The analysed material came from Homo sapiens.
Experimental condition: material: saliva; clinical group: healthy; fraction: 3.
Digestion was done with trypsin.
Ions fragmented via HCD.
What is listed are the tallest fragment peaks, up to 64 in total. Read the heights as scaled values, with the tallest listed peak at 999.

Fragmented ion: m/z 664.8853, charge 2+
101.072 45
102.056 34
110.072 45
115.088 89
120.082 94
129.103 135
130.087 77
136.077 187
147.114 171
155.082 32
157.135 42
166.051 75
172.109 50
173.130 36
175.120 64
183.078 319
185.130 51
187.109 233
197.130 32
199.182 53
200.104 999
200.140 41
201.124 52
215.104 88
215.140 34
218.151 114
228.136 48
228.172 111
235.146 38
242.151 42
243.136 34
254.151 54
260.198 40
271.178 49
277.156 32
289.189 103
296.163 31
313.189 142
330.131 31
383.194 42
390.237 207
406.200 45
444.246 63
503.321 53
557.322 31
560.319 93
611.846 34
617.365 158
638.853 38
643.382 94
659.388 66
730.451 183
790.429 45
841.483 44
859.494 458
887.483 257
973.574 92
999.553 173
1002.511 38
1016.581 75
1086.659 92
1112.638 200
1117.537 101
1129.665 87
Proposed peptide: AQLR[+0.9840]ELNITAAK (confident)
Calculated mass: 1327.7460 Da; Precursor error: +7.6 ppm; Taxon: Homo sapiens; Measured neutral mass: 1327.756 Da; Residues whose order the peaks leave open: A1-Q2
Annotation: {"b2": 200.10, "y8": 859.49, "b2-NH3": 183.08, "y4": 390.24, "y10-NH3": 1112.64, "y7": 730.45, "y9-NH3": 999.55, "y1": 147.11, "y6": 617.37, "b3": 313.19, "y1-H2O": 129.10, "y2": 218.15, "y3": 289.19, "y10": 1129.67, "y1-NH3": 130.09, "y9": 1016.58, "y5": 503.32, "y2-NH3": 201.12, "a2": 172.11, "y3-H2O": 271.18, "int LN": 228.14, "imm. Q": 101.07, "y8-H2O": 841.48, "int QL": 242.15, "y2-H2O": 200.14, "int EL": 243.14, "imm. E": 102.06, "int IT": 215.14, "int IT-H2O": 197.13, "b3-NH3": 296.16}